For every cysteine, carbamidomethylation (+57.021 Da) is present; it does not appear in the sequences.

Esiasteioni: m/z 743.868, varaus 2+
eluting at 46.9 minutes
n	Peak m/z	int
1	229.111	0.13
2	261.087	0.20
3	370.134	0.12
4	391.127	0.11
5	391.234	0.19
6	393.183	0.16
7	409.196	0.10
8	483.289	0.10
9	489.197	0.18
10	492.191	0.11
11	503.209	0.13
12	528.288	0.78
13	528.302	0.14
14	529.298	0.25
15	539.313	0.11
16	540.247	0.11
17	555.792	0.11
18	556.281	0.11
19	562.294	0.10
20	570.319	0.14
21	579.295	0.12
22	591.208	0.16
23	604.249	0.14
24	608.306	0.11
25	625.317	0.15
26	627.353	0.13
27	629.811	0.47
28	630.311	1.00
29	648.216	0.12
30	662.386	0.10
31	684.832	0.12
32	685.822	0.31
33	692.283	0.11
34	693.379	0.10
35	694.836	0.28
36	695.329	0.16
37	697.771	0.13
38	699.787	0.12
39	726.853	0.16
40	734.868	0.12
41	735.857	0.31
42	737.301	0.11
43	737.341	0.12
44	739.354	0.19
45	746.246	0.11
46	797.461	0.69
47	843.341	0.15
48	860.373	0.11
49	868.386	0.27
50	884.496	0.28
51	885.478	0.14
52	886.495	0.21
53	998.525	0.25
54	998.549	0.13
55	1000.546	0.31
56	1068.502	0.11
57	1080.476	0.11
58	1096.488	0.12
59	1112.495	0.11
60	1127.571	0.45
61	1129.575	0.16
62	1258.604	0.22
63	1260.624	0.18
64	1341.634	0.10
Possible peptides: {"VEMENSGLVHMLK": "confident"}
Mods: none
Elemental formula: C63H107N17O20S2
Explained intensity: 33%
Bond coverage: 8 of 12
Neutral mass: 1485.721 Da
Cleavage: one end was not made by the enzyme
Labelled peaks:
- b2+, 229.111
- y3+, 391.234
- b4+, 489.197
- y4+, 528.302
- b10-NH3++, 540.247
- y10-NH3++, 555.792
- y5+, 627.353
- y11++, 629.811
- y12-NH3++, 685.822
- prec-H2O++, 734.868
- y7+, 797.461
- b8-NH3+, 843.341
- b8+, 860.373
- y8+, 884.496
- y9+, 998.549
- a10+, 1068.502
- b10+, 1096.488
- y10+, 1127.571
- y11+, 1258.604

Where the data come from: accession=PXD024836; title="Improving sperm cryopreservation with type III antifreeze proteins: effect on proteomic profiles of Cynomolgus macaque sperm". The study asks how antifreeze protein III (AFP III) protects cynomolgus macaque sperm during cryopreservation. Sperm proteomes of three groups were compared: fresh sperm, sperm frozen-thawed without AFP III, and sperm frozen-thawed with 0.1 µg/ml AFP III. Experimental condition: organism: Macaca fascicularis; material: sperm. Digest: trypsin. Instrument for these spectra: timsTOF Pro.